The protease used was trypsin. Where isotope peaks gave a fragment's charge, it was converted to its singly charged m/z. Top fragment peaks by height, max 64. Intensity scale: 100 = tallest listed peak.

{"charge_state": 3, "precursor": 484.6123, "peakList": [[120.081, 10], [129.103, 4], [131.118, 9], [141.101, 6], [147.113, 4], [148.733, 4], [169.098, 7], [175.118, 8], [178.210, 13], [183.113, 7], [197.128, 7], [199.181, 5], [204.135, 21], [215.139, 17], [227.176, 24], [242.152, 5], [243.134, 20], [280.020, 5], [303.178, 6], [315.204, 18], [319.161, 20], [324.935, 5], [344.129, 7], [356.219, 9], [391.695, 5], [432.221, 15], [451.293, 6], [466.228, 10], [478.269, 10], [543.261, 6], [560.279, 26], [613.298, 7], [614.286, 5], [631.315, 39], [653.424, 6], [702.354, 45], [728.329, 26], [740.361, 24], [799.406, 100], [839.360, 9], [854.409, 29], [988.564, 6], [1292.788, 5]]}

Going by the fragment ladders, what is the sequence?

At charge 3+, a precursor m/z of 484.6123 gives a neutral mass of 1450.815 Da.

The y ions, taken from the C-terminus, build up from water plus a proton (19.018):
y1 175.118: +156.100 = R
y2 303.178: +128.060 = Q
y3 432.221: +129.043 = E
y4 560.279: +128.058 = Q
y5 631.315: +71.036 = A
y6 702.354: +71.039 = A
y7 799.406: +97.052 = P
The last y ion falls 652.42 short of MH+, which corresponds to residues not identified by this step

We read the b series from the N-terminus, starting from a proton (1.007):
b2 243.134: +242.127 = tentatively E + L/I, or K + N, order unknown
b3 356.219: +113.085 = L/I
b 653.424: +297.205 = residues not identified by this step

Result: [242.127 Da]L[297.205 Da]PAAQEQR, incomplete where a mass is shown. Any L could be I.

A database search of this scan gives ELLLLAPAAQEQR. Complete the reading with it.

Gap 242.127 -> EL (242.127)
Gap 297.205 -> LLA (297.205)
Whole peptide: calculated 1450.814 Da, measured 1450.815.

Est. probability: 0.99
Explained peaks: {"799.406": "y7+", "702.354": "y6+", "631.315": "y5+", "560.279": "y4+", "227.176": "internal LL", "243.134": "b2+", "215.139": "a2+", "432.221": "y3+", "356.219": "b3+", "175.118": "y1+", "169.098": "internal AP", "303.178": "y2+", "451.293": "b4-H2O+", "653.424": "b6+", "141.101": "internal AP-CO", "391.695": "y7-NH3++", "199.181": "internal LL-CO", "614.286": "y5-NH3+"}